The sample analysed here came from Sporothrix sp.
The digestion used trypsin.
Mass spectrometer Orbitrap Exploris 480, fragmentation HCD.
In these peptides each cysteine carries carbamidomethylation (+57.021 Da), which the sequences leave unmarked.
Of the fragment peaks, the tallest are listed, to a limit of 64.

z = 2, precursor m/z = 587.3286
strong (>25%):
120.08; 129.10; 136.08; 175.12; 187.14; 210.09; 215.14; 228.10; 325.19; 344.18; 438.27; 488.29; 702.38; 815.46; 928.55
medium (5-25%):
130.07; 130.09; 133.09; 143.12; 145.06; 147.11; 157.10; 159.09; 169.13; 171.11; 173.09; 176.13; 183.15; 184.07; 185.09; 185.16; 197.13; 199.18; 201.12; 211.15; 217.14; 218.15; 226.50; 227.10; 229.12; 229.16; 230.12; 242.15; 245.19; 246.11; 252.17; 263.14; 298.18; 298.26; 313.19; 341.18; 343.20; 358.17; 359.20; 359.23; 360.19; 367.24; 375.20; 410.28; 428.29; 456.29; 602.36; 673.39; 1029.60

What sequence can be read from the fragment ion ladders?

Converting the precursor at m/z 587.3286 (2+) to neutral mass gives 1172.643 Da.

The y ladder begins at 19.018 (water plus a proton) and is read from the C-terminus:
y1 175.12: +156.10 = R
y3 375.20: +200.08 = perhaps A + E (order unknown)
y4 488.29: +113.09 = L/I
y6 702.38: +214.09 = perhaps D + V (order unknown)
y7 815.46: +113.08 = L/I
y8 928.55: +113.09 = L/I
y9 1029.60: +101.05 = T
Difference between MH+ and the last y ion: 144.05 = perhaps G + S (order unknown)

Stepping through the b ions from the N-terminus, beginning from a proton (1.007):
b 145.06: +144.05 = perhaps G + S (order unknown)
b 246.11: +101.05 = T
b 359.20: +113.09 = L/I

That gives <gap 144.05>TLL<gap 214.09>L<gap 200.08>R; these steps do not settle the rest. I and L are not distinguished.

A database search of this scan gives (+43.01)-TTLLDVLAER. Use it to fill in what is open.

(+43.01)-T accounts for the 144.05 gap (calc. 144.053).
DV accounts for the 214.09 gap (calc. 214.095).
AE accounts for the 200.08 gap (calc. 200.080).
Total: 1172.640 Da calculated, 1172.643 Da from the precursor.

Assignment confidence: very likely, 90%
Ion assignments:
* 145.06 = b1+
* 175.12 = y1+
* 228.10 = b2-H2O+
* 246.11 = b2+
* 341.18 = b3-H2O+
* 358.17 = y3-NH3+
* 359.20 = b3+
* 375.20 = y3+
* 488.29 = y4+
* 702.38 = y6+
* 815.46 = y7+
* 928.55 = y8+
* 1029.60 = y9+